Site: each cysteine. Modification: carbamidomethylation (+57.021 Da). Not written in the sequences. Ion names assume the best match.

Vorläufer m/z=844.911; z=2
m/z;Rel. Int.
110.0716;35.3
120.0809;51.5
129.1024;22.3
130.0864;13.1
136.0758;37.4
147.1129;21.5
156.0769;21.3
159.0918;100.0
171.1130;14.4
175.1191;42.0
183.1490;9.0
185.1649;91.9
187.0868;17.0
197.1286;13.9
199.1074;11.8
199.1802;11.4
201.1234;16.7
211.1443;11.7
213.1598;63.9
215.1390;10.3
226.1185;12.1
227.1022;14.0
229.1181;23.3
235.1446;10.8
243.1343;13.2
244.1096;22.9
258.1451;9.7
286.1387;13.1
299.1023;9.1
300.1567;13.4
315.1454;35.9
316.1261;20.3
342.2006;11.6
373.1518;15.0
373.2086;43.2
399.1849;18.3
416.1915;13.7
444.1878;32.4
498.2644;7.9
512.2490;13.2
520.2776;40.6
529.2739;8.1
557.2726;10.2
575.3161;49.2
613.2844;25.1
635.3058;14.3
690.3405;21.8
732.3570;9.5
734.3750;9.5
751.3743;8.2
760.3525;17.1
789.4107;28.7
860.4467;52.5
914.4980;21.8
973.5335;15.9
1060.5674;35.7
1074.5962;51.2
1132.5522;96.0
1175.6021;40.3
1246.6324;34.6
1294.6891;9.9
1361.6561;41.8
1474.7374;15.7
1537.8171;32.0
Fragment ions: W immonium (159.0918), y10 (1132.5522), F immonium (120.0809), y3 (373.2086), y4 (520.2776), b3 (315.1454), b4 (444.1878), int. PTAEVD (613.2844), y1-18 (129.1024), y1 (147.1129), int. PTAE (399.1849), int. GWE (373.1518), y5 (635.3058), a4 (416.1915), int. AEV (300.1567), y1-17 (130.0864), b5 (557.2726), y2-18 (258.1451), y6 (734.3750), a5 (529.2739)
Putative peptide: AGWELPTAEVDFPEK
ID confidence: 0.99
Elemental formula: C78H113N17O25 | Monoisotopic mass: 1687.8094 Da | Bond coverage: 8 of 14 | Order taken from the database: A1-W3, P6-E9, P13-E14

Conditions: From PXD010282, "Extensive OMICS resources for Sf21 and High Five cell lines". The study's record names Spodoptera frugiperda and Trichoplusia ni. Sample details: strain: Sf21; material: cells; extract: tryptic peptides, high pH reversed-phase prefractionated; method: MaxQuant Andromeda peak list, HCD FTMS. Protease used: trypsin. Note that fragments of known charge are reported as if singly charged.